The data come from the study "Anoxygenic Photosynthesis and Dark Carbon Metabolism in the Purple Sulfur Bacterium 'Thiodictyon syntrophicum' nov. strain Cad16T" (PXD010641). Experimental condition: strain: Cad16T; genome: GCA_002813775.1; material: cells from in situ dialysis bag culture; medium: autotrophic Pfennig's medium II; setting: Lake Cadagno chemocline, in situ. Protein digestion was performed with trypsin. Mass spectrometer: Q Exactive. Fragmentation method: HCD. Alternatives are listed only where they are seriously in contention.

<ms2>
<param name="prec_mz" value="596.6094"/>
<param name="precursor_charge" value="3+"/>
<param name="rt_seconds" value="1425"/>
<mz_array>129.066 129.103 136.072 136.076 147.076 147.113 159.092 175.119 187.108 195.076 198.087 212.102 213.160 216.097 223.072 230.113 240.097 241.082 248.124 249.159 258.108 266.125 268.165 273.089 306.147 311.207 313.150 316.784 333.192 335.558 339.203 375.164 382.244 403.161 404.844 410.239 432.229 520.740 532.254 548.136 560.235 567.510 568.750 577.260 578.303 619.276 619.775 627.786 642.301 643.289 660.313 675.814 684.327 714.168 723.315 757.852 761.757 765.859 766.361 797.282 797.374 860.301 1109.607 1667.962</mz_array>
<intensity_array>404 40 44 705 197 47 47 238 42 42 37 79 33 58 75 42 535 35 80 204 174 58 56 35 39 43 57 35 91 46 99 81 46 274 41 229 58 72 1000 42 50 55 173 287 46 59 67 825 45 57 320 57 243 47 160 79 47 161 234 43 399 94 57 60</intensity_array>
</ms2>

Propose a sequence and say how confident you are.
EQYLTNNQHQPMER
Conf.: 99%

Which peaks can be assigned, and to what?
y4 532.254, y10++ 627.786, imm. Y 136.076, b2-H2O 240.097, y6 797.374, y5 660.313, y9++ 577.260, b3-H2O 403.161, y11++ 684.327, y1 175.119, y12++ iso1 766.361, b2 258.108, y9-NH3++ 568.750, y12++ 765.859, b10-H2O++ 619.775, y10-NH3++ 619.276, int. QH 266.125, int. TN 216.097, y11-NH3++ 675.814, y5-NH3 643.289, y5-H2O 642.301, a2 230.113, int. TN-H2O 198.087, b2-NH3 241.082

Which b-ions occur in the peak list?
b2.